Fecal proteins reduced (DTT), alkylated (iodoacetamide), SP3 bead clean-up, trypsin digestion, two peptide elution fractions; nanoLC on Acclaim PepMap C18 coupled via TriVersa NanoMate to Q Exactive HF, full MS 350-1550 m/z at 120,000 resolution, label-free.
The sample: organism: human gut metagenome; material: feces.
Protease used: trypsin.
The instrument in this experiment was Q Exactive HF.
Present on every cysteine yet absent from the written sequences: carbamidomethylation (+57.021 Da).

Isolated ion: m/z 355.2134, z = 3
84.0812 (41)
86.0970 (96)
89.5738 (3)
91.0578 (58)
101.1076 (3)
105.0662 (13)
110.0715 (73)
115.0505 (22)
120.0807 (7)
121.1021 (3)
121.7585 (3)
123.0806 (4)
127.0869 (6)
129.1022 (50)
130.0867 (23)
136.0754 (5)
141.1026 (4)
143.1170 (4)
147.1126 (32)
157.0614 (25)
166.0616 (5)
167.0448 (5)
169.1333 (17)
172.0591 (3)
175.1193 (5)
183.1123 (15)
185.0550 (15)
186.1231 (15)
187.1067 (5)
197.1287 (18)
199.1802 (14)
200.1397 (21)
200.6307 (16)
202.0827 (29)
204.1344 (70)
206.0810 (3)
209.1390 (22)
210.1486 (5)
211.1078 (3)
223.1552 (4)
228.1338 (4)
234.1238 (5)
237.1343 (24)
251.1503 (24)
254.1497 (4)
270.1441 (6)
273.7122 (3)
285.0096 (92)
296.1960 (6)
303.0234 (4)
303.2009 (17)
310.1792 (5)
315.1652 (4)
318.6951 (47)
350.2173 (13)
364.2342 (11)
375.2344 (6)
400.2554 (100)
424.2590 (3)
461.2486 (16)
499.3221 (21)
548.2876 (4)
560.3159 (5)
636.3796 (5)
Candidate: SNIIHVPVGK 99%
Mods: none | Share of listed intensity explained: 71% | Observed mass: 1062.618 Da | Order taken from the database: S1-N2
Explained peaks: 84.0812 K-NH3 immonium | 86.0970 L/I immonium | 101.1076 K immonium | 110.0715 H immonium | 129.1022 y1-H2O | 130.0867 y1-NH3 | 147.1126 y1 | 169.1333 int VP-CO | 185.0550 b2-NH3 | 186.1231 y2-H2O | 187.1067 y2-NH3 | 197.1287 int VP | 200.1397 int NI-CO | 200.6307 y4^2 | 202.0827 b2 | 204.1344 y2 | 209.1390 int HV-CO | 223.1552 int IH-CO | 228.1338 int NI | 237.1343 int HV | 251.1503 int IH | 254.1497 int PVG | 296.1960 int VPV | 303.2009 y3 | 310.1792 y6-NH3^2 | 315.1652 b3 | 318.6951 y6^2 | 350.2173 int IHV | 364.2342 int IIH | 375.2344 y7^2 | 400.2554 y4 | 499.3221 y5 | 548.2876 b5-NH3 | 636.3796 y6